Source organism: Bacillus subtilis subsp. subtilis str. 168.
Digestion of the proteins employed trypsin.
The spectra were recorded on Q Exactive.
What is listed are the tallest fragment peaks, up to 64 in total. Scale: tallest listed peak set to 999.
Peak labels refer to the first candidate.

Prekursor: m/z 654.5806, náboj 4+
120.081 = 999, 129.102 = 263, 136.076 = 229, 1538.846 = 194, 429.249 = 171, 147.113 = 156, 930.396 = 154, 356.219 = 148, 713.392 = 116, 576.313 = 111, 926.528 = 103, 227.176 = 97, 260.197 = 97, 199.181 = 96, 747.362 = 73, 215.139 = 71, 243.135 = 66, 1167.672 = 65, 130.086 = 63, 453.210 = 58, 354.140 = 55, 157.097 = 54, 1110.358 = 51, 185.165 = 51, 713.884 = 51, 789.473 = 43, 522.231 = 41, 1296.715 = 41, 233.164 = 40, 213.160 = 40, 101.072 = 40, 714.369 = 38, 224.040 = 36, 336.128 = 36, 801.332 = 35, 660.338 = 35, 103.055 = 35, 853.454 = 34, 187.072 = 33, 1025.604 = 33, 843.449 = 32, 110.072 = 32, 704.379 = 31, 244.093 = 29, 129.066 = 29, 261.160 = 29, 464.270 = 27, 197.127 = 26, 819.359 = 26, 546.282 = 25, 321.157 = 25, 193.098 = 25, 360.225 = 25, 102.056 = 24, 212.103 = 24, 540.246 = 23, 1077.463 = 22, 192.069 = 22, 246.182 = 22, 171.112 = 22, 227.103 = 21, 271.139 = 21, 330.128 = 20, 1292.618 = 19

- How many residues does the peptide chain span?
  It has 23 residues.

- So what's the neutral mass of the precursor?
  2614.293 Da [(m/z − 1.00728) × 4].

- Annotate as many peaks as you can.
  101.072 -> imm. Q, 102.056 -> a(1), 110.072 -> imm. H, 120.081 -> imm. F, 129.102 -> y(1)-H2O, 130.086 -> y(1)-NH3, 147.113 -> y(1), 171.112 -> internal AV, 185.165 -> internal LV-CO, 213.160 -> internal LV, 215.139 -> internal LE-CO, 233.164 -> internal FL-CO, 243.135 -> internal LE, 244.093 -> internal DQ, 260.197 -> y(2), 261.160 -> internal FL, 330.128 -> internal EQ[Deamidated]A, 336.128 -> b(3)-H2O, 354.140 -> b(3), 453.210 -> b(4), 522.231 -> b(5)-H2O, 540.246 -> b(5), 704.379 -> y(13)-H2O++, 789.473 -> y(7), 926.528 -> y(8), 930.396 -> b(8), 1025.604 -> y(9), 1077.463 -> b(9), 1167.672 -> y(11), 1296.715 -> y(12), 1538.846 -> y(14)

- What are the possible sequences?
  ESHVSFDQFLEQ[Deamidated]AAVHSTELVLK, near certain

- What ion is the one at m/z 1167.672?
  mz=1167.672; ion=y(11); description=the last 11 residues (AAVHSTELVLK), charge 1+